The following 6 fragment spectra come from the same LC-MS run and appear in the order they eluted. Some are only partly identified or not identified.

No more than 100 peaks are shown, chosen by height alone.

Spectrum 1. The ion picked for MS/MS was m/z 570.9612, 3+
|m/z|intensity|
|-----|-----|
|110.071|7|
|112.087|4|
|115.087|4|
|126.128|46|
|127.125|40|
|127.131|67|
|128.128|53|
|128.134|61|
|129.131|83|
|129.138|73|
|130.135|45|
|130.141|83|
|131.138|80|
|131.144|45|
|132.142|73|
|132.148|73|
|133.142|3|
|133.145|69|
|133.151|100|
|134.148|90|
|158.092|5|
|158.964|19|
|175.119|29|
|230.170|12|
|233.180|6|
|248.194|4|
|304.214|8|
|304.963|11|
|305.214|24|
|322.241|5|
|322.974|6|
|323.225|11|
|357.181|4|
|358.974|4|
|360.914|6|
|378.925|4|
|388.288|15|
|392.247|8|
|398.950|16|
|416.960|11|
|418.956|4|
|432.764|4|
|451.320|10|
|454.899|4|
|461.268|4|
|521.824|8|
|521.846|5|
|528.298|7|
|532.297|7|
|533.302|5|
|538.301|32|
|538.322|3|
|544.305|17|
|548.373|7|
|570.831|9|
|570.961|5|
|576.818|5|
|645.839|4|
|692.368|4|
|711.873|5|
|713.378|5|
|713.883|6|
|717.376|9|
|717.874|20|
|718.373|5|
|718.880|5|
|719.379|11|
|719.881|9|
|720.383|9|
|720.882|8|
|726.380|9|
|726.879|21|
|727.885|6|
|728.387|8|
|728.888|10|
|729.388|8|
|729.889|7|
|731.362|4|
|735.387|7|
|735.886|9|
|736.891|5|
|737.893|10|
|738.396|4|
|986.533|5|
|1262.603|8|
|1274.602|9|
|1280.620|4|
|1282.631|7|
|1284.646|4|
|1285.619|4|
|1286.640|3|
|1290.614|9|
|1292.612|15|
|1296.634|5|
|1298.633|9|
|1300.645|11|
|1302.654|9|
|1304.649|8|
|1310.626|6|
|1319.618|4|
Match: [+304.2071]-SS[+79.9663]SGGSQEK[+304.2071]R, probability 90%
Modifications: a TMTpro tag on the N-terminus, phosphorylation on S2 and a TMTpro tag on K9
Error: +1.3 ppm
Backbone bonds with an ion: 5 of 9
Order not fixed by the main ion series: S3-S6, Q7-E8
Identified fragments:
112.09  imm(R-NH3)
126.13  tag reporter
127.13  tag reporter
127.13  tag reporter
128.13  tag reporter
128.13  tag reporter
129.13  tag reporter
129.14  tag reporter
130.14  tag reporter
130.14  tag reporter
131.14  tag reporter
131.14  tag reporter
132.14  tag reporter
132.15  tag reporter
133.14  tag reporter
133.15  tag reporter
133.15  tag reporter
134.15  tag reporter
158.09  y1-NH3
175.12  y1
304.21  y2 2+
305.21  whole tag
392.25  b1
432.76  y4 2+
461.27  b2-H3PO4
538.30  p-H3PO4 3+
570.96  p 3+
576.82  y8 2+
1319.62  y9

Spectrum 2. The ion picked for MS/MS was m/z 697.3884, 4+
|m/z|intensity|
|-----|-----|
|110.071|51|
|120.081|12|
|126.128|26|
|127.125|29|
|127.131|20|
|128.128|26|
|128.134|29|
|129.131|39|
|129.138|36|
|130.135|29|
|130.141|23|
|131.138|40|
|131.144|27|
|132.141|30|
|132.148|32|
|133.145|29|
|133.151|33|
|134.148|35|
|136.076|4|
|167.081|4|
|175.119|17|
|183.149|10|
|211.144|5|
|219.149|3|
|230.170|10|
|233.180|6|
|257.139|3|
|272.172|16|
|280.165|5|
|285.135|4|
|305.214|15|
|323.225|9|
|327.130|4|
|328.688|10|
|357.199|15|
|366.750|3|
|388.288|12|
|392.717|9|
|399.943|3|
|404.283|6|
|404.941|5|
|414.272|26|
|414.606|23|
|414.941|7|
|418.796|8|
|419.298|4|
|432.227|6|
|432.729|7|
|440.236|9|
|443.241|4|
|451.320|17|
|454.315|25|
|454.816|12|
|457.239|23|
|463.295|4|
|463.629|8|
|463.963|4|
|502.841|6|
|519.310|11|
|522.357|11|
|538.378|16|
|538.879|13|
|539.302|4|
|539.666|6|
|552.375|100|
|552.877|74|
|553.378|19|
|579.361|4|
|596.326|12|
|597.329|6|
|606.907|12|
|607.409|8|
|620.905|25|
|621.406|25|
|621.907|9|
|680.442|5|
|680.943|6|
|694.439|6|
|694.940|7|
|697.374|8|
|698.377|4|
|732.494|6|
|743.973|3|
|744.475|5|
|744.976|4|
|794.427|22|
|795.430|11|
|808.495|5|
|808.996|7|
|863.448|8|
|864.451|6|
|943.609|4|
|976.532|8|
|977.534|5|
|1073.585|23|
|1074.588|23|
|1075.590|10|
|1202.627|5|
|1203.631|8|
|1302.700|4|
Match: [+304.2071]-VK[+304.2071]APVHFVEPLS[+79.9663]PTGVAGHR, probability 99%
Modifications: a TMTpro tag on the N-terminus, a TMTpro tag on K2 and phosphorylation on S12
Error: -1.6 ppm
Backbone bonds with an ion: 14 of 19
Order not fixed by the main ion series: P10-S12, P13-T14, A17-H19
Identified fragments:
110.07  imm(H)
120.08  imm(F)
126.13  tag reporter
127.13  tag reporter
127.13  tag reporter
128.13  tag reporter
128.13  tag reporter
129.13  tag reporter
129.14  tag reporter
130.14  tag reporter
130.14  tag reporter
131.14  tag reporter
131.14  tag reporter
132.14  tag reporter
132.15  tag reporter
133.15  tag reporter
133.15  tag reporter
134.15  tag reporter
175.12  y1
183.15  int(PL-CO)
211.14  int(PL)
257.14  int(HF-CO)
285.14  int(HF)
305.21  whole tag
404.28  b1
414.27  b6 3+
414.61  b6 3+ isotope
414.94  b6 3+ 2nd isotope
418.80  b2 2+
419.30  b2 2+ isotope
432.23  y9-H3PO4 2+
440.24  y4
454.32  b3 2+
454.82  b3 2+ isotope
463.30  b7 3+
502.84  b4 2+
539.30  y5
552.38  b5 2+
552.88  b5 2+ isotope
553.38  b5 2+ 2nd isotope
596.33  y6
597.33  y6 isotope
620.91  b6 2+
621.41  b6 2+ isotope
621.91  b6 2+ 2nd isotope
694.44  b7 2+
694.94  b7 2+ isotope
743.97  b8 2+
744.48  b8 2+ isotope
744.98  b8 2+ 2nd isotope
794.43  y8
795.43  y8 isotope
808.50  b9 2+
809.00  b9 2+ isotope
863.45  y9-H3PO4
864.45  y9-H3PO4 isotope
976.53  y10-H3PO4
977.53  y10-H3PO4 isotope
1073.59  y11-H3PO4
1074.59  y11-H3PO4 isotope
1075.59  y11-H3PO4 2nd isotope
1202.63  y12-H3PO4
1203.63  y12-H3PO4 isotope

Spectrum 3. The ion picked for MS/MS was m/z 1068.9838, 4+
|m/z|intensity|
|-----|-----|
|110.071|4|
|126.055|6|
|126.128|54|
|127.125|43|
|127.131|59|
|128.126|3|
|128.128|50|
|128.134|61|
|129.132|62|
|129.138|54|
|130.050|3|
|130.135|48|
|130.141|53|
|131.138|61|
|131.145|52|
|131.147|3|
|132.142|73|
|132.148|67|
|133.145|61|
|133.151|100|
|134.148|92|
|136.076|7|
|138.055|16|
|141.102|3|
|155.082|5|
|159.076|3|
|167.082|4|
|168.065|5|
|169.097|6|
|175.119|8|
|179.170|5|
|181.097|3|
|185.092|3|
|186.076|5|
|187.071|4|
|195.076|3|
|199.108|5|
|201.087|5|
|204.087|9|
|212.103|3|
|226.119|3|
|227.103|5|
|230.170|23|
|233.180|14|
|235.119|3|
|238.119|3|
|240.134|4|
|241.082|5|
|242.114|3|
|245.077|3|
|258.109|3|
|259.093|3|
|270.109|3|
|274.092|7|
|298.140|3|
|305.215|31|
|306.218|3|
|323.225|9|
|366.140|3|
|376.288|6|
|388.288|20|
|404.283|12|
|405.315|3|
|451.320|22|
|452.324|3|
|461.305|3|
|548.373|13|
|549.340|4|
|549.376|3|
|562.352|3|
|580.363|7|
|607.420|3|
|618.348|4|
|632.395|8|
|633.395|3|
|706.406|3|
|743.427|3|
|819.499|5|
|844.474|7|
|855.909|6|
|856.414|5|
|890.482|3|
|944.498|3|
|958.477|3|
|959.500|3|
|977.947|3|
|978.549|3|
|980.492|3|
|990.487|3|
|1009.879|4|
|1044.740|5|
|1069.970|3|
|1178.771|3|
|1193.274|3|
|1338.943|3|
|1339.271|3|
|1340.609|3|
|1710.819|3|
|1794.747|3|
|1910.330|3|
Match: [+304.2071]-VLDEEGSEREFDEDS[+79.9663]DEK[+304.2071]EEEEDTYEK[+304.2071], probability 98%
Modifications: a TMTpro tag on the N-terminus, phosphorylation on S15, a TMTpro tag on K18 and a TMTpro tag on K27
Error: -0.9 ppm
Backbone bonds with an ion: 10 of 26
Order not fixed by the main ion series: L2-D3, G6-D12, E13-D14, S15-E22
Identified fragments:
126.13  tag reporter
127.13  tag reporter
127.13  tag reporter
128.13  tag reporter
128.13  tag reporter
128.13  tag reporter
129.13  tag reporter
129.14  tag reporter
130.14  tag reporter
130.14  tag reporter
131.14  tag reporter
131.15  tag reporter
131.15  tag reporter
132.14  tag reporter
132.15  tag reporter
133.15  tag reporter
133.15  tag reporter
134.15  tag reporter
136.08  imm(Y)
305.22  whole tag
306.22  whole tag isotope
376.29  a1
404.28  b1
451.32  y1
452.32  y1 isotope
562.35  y2-H2O
580.36  y2
632.40  b3
633.40  b3 isotope
743.43  y3
844.47  y4
855.91  b12 2+
856.41  b12 2+ isotope
890.48  b5
959.50  y5
977.95  b14 2+
1710.82  b12

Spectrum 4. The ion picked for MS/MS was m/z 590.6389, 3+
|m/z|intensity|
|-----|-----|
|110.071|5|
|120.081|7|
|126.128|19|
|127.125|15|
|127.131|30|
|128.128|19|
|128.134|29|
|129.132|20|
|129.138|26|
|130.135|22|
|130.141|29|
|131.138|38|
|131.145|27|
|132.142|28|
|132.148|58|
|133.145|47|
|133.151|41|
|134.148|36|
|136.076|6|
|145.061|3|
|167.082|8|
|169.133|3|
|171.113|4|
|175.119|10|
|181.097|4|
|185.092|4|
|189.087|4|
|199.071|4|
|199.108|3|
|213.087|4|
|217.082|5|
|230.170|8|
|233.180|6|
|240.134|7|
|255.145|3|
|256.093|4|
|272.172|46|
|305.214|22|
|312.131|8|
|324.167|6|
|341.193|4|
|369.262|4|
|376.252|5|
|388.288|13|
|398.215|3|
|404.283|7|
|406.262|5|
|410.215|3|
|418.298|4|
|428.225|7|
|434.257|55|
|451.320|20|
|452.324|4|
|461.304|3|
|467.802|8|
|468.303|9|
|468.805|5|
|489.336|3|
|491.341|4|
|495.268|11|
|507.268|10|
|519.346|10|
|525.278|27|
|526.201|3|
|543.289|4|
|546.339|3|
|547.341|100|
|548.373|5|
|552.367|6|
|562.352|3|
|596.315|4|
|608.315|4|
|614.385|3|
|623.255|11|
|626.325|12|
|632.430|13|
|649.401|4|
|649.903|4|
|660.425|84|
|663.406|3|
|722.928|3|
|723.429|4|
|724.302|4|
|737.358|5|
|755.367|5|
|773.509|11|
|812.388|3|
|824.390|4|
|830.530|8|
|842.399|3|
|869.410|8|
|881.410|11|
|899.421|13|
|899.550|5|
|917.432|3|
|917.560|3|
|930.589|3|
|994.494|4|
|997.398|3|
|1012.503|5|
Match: [+304.2071]-ELILGSETPSS[+79.9663]PR, probability 95%
Modifications: a TMTpro tag on the N-terminus and phosphorylation on S11
Error: +0.9 ppm
Backbone bonds with an ion: 11 of 12
Order not fixed by the main ion series: S10-S11
Identified fragments:
126.13  tag reporter
127.13  tag reporter
127.13  tag reporter
128.13  tag reporter
128.13  tag reporter
129.13  tag reporter
129.14  tag reporter
130.14  tag reporter
130.14  tag reporter
131.14  tag reporter
131.15  tag reporter
132.14  tag reporter
132.15  tag reporter
133.15  tag reporter
133.15  tag reporter
134.15  tag reporter
145.06  int(GS)
167.08  int(PS-H2O)
171.11  int(LG)
175.12  y1
181.10  int(TP-H2O)
185.09  int(PS)
189.09  int(SE-CO)
199.07  int(SE-H2O)
199.11  int(TP)
217.08  int(SE)
255.15  y2-NH3
272.17  y2
305.21  whole tag
312.13  y5 2+
341.19  y3-H3PO4
406.26  a1
428.23  y4-H3PO4
434.26  b1
519.35  a2
525.28  y5-H3PO4
526.20  y4
547.34  b2
623.26  y5
626.33  y6-H3PO4
632.43  a3
660.43  b3
724.30  y6
755.37  y7-H3PO4
773.51  b4
830.53  b5
842.40  y8-H3PO4
899.42  y9-H3PO4
899.55  b6-H2O
917.56  b6
997.40  y9
1012.50  y10-H3PO4

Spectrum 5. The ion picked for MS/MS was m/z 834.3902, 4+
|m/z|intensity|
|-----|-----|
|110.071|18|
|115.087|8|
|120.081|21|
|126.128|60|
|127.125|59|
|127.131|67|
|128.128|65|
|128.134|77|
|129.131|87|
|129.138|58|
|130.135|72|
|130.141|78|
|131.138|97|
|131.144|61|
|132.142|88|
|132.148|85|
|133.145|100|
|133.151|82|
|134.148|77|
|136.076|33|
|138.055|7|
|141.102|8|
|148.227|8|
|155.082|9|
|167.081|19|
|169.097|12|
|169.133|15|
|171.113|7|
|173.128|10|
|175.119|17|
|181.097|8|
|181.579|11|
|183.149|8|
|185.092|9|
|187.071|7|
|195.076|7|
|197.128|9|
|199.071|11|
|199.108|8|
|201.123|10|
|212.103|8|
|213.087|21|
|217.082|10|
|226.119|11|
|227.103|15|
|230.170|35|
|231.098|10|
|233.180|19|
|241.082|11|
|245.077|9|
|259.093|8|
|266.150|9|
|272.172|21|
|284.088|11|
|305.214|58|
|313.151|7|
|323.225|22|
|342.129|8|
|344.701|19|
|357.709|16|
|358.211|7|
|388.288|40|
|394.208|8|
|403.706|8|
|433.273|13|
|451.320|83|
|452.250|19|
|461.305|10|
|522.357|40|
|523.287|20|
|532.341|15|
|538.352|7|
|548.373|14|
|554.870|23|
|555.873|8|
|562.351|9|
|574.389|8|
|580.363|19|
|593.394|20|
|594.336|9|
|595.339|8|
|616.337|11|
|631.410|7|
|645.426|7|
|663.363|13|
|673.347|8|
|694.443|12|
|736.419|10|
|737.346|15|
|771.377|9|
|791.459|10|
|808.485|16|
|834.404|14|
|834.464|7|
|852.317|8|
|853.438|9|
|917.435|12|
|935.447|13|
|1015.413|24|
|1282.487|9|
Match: [+304.2071]-M[+15.9949]SES[+79.9663]PTPC[+57.0215]SGSSFEETEALVNTAAK[+304.2071], probability 85%
Modifications: a TMTpro tag on the N-terminus, oxidation on M1, phosphorylation on S4, carbamidomethylation on C8 and a TMTpro tag on K25
Error: +1.1 ppm
Backbone bonds with an ion: 6 of 24
Order not fixed by the main ion series: S2-V20
Identified fragments:
120.08  imm(F)
126.13  tag reporter
127.13  tag reporter
127.13  tag reporter
128.13  tag reporter
128.13  tag reporter
129.13  tag reporter
129.14  tag reporter
130.14  tag reporter
130.14  tag reporter
131.14  tag reporter
131.14  tag reporter
132.14  tag reporter
132.15  tag reporter
133.15  tag reporter
133.15  tag reporter
134.15  tag reporter
305.21  whole tag
451.32  y1
452.25  b1
522.36  y2
593.39  y3
694.44  y4
737.35  b4-H3PO4
791.46  y5-NH3
808.49  y5
935.45  b6-H3PO4
1015.41  b6-H2O

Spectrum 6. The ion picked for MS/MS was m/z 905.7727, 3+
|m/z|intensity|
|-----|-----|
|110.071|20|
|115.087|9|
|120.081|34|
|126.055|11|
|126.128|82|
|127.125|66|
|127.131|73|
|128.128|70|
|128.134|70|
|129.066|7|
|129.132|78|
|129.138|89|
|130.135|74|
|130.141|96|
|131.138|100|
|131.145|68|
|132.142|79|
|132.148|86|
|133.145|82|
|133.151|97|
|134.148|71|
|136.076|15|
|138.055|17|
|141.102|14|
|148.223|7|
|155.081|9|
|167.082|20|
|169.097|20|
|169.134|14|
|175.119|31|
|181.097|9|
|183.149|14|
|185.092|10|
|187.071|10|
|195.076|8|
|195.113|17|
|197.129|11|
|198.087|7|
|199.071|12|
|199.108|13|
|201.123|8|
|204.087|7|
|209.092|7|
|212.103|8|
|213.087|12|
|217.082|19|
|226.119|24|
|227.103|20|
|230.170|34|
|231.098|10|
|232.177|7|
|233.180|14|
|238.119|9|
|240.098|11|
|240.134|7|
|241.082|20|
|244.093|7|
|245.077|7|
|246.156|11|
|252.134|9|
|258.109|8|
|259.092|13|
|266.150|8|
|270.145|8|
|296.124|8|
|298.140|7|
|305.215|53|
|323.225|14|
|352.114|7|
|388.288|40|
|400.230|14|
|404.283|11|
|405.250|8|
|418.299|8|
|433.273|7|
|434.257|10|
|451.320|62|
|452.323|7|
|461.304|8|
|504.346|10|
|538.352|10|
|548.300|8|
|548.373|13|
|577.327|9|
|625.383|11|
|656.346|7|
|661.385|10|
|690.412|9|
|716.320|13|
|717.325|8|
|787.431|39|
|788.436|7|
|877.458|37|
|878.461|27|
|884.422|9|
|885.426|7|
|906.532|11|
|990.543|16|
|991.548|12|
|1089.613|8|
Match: [+304.2071]-ENLTDLVVDTDTLGES[+79.9663]TQPQR, probability 60% / [+304.2071]-ENLTDLVVDTDTLGEST[+79.9663]QPQR, probability 25%
Identified fragments, taking the likeliest candidate:
126.13  tag reporter
127.13  tag reporter
127.13  tag reporter
128.13  tag reporter
128.13  tag reporter
129.13  tag reporter
129.14  tag reporter
130.14  tag reporter
130.14  tag reporter
131.14  tag reporter
131.15  tag reporter
132.14  tag reporter
132.15  tag reporter
133.15  tag reporter
133.15  tag reporter
134.15  tag reporter
175.12  y1
305.22  whole tag
400.23  y3
434.26  b1
548.30  b2
661.39  b3
877.46  b5
878.46  b5 isotope
884.42  y8-H3PO4
885.43  y8-H3PO4 isotope
990.54  b6
991.55  b6 isotope
1089.61  b7

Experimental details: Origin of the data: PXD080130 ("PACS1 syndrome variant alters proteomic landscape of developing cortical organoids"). Sample from Homo sapiens. Conditions of this sample: material: cortical organoids. Proteolysis: trypsin. Instrument used: Orbitrap Fusion Lumos. Fragmentation used: HCD.